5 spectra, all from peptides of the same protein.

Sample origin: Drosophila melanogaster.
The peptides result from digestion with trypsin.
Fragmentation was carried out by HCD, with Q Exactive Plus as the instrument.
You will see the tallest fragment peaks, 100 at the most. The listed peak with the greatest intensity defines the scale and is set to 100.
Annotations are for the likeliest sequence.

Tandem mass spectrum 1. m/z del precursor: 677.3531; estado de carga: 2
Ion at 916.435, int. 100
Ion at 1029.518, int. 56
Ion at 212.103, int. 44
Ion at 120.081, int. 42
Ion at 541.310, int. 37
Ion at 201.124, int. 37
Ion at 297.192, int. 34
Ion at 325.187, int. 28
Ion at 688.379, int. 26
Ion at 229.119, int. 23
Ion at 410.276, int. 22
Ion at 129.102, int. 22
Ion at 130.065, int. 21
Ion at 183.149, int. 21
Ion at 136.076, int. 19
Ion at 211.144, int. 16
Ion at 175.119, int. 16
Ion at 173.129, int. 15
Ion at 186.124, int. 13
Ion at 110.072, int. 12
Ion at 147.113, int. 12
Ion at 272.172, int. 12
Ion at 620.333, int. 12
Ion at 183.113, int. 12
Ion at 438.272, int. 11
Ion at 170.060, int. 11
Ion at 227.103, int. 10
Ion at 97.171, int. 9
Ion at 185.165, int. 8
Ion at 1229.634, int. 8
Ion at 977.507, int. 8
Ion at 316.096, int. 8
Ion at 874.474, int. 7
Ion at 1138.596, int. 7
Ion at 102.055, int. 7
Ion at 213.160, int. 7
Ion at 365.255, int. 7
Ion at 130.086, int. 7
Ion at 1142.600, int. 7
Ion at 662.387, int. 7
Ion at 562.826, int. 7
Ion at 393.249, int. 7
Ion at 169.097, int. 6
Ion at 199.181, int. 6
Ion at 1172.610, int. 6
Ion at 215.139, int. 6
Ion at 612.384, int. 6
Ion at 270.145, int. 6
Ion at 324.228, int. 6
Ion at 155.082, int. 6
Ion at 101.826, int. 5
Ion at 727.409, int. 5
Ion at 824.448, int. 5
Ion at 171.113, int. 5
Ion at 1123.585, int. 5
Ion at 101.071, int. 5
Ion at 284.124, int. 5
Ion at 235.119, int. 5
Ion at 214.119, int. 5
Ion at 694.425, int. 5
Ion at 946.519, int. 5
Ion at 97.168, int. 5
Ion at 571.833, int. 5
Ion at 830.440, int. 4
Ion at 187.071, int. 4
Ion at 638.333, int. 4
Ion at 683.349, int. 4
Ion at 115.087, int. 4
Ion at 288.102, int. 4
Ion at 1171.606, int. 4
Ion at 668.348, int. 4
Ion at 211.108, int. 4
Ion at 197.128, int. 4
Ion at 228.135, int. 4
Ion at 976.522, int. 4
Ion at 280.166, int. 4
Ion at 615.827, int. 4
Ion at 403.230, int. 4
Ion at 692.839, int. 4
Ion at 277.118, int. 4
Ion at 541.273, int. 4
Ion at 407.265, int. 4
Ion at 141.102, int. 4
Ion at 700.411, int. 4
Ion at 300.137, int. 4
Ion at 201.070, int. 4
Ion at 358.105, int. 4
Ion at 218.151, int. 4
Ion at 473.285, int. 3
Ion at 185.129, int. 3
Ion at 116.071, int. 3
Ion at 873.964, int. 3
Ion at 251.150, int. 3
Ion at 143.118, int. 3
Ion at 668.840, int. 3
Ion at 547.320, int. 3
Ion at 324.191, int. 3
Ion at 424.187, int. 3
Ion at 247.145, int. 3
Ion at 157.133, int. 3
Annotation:
y1 +R 175.119
y2 +P 272.172
y5 +PAT 541.310
y6 +F 688.379
y7 +C[Nethylmaleimide] 916.435
y8 +L 1029.518
y9 +L 1142.600
y10^2 +P 620.333
b3 +GGP 212.103
b4 +L 325.187
b5 +L 438.272
a4 297.192
a5 410.276
p-H2O^2 668.348
p-NH3^2 668.840
internal-PAT 270.145
internal-PLL 324.228
imm. F 120.081
Candidate: GGPLLC[Nethylmaleimide]FPATPR (confidence 99%)

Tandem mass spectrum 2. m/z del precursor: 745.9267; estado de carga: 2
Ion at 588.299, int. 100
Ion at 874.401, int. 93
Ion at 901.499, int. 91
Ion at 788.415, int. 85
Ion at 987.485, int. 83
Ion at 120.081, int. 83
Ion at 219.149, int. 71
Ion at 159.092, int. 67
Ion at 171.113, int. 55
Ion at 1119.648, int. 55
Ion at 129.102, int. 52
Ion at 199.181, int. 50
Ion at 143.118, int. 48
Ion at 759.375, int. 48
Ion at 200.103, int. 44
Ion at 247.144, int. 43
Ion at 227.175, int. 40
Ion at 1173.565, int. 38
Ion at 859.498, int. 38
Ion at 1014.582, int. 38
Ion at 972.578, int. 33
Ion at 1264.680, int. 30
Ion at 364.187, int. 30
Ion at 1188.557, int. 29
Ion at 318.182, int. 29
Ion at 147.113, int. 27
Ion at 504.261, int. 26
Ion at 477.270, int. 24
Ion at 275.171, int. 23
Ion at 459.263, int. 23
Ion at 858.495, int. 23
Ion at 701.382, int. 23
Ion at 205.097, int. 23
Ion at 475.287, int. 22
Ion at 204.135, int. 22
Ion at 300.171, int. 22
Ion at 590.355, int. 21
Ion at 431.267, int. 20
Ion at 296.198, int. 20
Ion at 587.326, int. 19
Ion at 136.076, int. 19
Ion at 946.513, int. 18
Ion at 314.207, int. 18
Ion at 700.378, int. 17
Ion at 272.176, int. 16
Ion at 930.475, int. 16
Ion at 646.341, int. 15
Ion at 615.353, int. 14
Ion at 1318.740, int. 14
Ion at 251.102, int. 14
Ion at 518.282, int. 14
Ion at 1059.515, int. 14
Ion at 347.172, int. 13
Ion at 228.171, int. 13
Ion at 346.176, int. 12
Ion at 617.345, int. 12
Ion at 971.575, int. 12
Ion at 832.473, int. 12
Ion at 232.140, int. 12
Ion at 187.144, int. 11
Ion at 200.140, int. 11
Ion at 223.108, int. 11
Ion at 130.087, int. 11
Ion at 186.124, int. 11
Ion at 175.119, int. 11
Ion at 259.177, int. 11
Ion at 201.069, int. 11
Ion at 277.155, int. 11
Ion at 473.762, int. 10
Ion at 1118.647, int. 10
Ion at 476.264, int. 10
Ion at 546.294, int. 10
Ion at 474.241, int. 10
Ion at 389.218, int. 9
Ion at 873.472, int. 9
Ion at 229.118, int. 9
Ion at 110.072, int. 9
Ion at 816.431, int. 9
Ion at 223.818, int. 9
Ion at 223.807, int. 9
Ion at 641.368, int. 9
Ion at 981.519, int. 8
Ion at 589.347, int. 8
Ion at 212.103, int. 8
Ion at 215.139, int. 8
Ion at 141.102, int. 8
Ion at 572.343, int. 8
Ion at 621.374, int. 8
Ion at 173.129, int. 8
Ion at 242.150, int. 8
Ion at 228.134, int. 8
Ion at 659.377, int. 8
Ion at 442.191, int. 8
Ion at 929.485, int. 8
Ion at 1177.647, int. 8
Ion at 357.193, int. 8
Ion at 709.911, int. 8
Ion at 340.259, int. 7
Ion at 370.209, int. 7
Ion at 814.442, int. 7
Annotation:
y1 +K 147.113
y6 588.299
y7 +I 701.382
y8 +S 788.415
y9 +I 901.499
y10 +L 1014.582
y11 +Y 1177.647
y12 +S 1264.680
b2 +LL 227.175
b3 +S 314.207
b4 +Y 477.270
b5 +L 590.355
y1-H2O 129.102
y1-NH3 130.087
y2-H2O 200.140
b3-H2O 296.198
b4-H2O 459.263
b5-H2O 572.343
a2 199.181
internal-LSY-H2O 346.176
internal-LSY 364.187
internal-PSDAA 442.191
imm. Y 136.076
Candidate: LLSYLISIPSDAAK (confidence 99%)
Further peaks fit a co-eluting peptide: FVVKFPNNVEENC[Nethylmaleimide]ISIAGK (3+), giving y2 204.135, b2 247.144, y3 275.171, y5 475.287, b5 621.374, y7 816.431, b7 832.473, y8 930.475, b8 946.513, y9 1059.515, y10 1188.557

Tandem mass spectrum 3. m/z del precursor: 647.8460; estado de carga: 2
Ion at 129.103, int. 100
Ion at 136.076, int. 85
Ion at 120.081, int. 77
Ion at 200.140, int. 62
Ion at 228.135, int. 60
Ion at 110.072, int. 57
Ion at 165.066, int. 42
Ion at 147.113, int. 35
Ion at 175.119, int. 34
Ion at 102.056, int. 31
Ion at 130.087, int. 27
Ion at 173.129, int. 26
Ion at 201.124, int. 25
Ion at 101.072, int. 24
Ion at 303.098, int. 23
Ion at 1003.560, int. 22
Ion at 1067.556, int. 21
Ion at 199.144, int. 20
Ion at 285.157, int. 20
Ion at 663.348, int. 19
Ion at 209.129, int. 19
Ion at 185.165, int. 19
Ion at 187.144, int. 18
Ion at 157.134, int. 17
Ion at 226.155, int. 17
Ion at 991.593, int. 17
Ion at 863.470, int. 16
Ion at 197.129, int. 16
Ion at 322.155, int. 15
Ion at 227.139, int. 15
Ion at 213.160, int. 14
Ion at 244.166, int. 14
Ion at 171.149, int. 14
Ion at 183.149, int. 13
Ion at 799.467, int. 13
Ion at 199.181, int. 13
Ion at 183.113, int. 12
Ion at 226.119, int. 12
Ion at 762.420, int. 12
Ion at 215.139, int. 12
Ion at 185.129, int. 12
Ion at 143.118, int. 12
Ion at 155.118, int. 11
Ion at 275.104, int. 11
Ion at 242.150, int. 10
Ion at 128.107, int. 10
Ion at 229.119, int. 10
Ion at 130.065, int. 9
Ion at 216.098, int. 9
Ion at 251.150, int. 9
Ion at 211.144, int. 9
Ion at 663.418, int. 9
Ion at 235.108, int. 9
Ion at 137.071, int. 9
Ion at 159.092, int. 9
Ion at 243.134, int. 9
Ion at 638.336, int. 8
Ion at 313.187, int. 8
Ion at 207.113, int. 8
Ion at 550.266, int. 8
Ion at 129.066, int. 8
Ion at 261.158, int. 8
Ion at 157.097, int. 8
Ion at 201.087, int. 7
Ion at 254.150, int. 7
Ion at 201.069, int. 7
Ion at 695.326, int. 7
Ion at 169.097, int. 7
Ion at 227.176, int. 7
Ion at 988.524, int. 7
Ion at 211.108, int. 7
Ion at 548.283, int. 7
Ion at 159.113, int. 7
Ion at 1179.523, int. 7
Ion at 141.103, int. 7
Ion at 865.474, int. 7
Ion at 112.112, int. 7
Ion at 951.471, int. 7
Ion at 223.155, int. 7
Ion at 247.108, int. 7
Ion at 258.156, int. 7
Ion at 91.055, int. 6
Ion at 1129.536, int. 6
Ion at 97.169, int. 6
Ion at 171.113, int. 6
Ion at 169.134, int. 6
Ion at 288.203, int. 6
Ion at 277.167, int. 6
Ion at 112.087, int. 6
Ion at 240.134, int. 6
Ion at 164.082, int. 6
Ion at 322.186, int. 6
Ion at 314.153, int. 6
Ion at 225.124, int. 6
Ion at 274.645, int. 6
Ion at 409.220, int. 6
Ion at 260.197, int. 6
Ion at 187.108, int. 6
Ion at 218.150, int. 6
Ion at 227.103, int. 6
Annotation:
y1 +R 175.119
y2 +M[Oxidation] 322.155
y4 +ID 550.266
y5 +I 663.348
y6 +V 762.420
y7 +T 863.470
y9 +GF 1067.556
b2 +NL 228.135
b3 +G 285.157
y2-CH4SO 258.156
y7-CH4SO 799.467
y9-CH4SO 1003.560
b2-NH3 211.108
a2 200.140
imm. R-NH3 112.087
imm. F 120.081
Candidate: NLGFTVIIDM[Oxidation]R (confidence 99%)

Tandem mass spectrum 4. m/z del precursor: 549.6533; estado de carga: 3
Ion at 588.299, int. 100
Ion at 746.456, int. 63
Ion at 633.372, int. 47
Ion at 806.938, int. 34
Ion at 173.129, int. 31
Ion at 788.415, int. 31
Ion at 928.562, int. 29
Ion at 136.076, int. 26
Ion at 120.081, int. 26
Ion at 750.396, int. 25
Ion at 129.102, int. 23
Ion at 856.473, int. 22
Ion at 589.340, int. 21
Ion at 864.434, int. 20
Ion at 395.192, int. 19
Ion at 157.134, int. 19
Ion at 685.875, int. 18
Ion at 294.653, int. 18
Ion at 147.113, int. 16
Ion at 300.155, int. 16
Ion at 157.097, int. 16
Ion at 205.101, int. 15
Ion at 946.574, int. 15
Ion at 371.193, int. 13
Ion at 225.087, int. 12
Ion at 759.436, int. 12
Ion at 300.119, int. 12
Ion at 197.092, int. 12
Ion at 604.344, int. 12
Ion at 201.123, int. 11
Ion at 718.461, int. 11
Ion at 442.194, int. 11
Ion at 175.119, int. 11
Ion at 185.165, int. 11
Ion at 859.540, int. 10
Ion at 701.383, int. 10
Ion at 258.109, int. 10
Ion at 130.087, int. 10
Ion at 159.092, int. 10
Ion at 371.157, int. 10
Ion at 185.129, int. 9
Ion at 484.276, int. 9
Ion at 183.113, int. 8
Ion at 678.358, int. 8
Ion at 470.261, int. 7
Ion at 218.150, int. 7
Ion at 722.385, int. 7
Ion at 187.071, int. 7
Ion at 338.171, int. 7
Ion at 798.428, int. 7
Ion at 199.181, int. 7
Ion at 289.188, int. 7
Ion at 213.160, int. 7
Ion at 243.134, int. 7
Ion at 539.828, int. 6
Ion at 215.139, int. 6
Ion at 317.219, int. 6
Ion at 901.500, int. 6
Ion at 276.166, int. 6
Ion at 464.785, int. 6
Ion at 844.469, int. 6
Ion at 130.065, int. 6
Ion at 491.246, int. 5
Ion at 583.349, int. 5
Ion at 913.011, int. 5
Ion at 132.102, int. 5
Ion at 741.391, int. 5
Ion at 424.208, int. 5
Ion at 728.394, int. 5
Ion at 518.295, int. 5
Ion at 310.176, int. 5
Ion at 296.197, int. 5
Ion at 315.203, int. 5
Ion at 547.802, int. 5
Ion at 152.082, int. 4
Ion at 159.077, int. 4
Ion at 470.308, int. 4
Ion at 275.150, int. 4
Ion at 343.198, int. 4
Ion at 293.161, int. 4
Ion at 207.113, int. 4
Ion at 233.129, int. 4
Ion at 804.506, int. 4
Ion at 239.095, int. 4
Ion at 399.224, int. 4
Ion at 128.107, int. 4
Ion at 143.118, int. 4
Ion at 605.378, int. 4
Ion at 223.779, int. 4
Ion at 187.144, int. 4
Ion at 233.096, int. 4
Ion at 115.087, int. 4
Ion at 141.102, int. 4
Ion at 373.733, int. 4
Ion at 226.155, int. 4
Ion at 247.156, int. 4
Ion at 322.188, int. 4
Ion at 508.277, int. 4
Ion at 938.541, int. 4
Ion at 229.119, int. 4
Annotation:
y1 +K 147.113
y2 +A 218.150
y3 +A 289.188
y5 +SD 491.246
y6 +P 588.299
y6^2 294.653
y7 +I 701.383
y8 +S 788.415
y9 +I 901.500
b4 470.308
b5 +Y 633.372
b6 +L 746.456
b6^2 373.733
b7 +I 859.540
b8 +S 946.574
y1-H2O 129.102
y1-NH3 130.087
y2-NH3 201.123
b8-H2O 928.562
b8-H2O^2 464.785
a5 605.378
a6 718.461
internal-DAA 258.109
internal-PSD 300.119
internal-PSDA 371.157
internal-PSDAA 442.194
imm. Y 136.076
Candidate: RLLSYLISIPSDAAK (confidence 99%)

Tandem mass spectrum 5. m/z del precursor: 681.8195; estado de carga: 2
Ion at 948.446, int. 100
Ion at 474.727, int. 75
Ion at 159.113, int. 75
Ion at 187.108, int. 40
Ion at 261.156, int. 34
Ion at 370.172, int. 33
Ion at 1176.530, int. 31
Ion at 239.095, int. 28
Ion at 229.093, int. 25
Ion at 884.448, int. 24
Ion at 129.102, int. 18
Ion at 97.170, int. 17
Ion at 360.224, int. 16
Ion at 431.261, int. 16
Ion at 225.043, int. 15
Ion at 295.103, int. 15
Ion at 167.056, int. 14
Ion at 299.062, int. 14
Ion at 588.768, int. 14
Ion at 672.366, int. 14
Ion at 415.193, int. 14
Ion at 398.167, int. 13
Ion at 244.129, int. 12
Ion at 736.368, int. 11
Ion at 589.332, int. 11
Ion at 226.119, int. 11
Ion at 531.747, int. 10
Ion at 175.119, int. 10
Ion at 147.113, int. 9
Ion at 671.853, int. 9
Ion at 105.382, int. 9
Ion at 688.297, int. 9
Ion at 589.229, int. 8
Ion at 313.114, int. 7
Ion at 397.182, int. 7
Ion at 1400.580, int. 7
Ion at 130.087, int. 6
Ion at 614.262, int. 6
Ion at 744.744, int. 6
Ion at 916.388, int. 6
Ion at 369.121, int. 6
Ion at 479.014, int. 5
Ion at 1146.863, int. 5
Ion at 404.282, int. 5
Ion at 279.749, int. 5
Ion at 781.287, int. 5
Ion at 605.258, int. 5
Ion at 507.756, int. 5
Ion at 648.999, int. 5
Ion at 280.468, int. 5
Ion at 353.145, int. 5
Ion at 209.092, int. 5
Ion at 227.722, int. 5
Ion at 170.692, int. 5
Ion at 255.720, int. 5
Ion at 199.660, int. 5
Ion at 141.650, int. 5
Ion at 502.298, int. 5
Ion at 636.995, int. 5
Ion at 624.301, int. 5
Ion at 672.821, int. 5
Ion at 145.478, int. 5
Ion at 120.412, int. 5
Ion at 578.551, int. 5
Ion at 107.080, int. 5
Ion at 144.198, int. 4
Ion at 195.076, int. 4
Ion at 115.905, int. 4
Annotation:
y1 +K 147.113
y2 +N 261.156
y3 +V 360.224
y4 +A 431.261
y5 +A 502.298
y6 +S 589.332
y7 +M[Oxidation] 736.368
y9 +PD 948.446
y9^2 474.727
y10^2 +N 531.747
y12 +GG 1176.530
y12^2 588.768
b2 +SV 187.108
b3 +G 244.129
b5 +GN 415.193
y1-H2O 129.102
y1-NH3 130.087
y7-CH4SO 672.366
y9-CH4SO 884.448
b3-H2O 226.119
b5-H2O 397.182
b5-NH3 398.167
a2 159.113
internal-GGN 229.093
internal-PDM[Oxidation]SAA 589.229
Candidate: SVGGNPDM[Oxidation]SAAVNK (confidence 99%)

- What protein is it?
  Trio (trio, Q7KY09).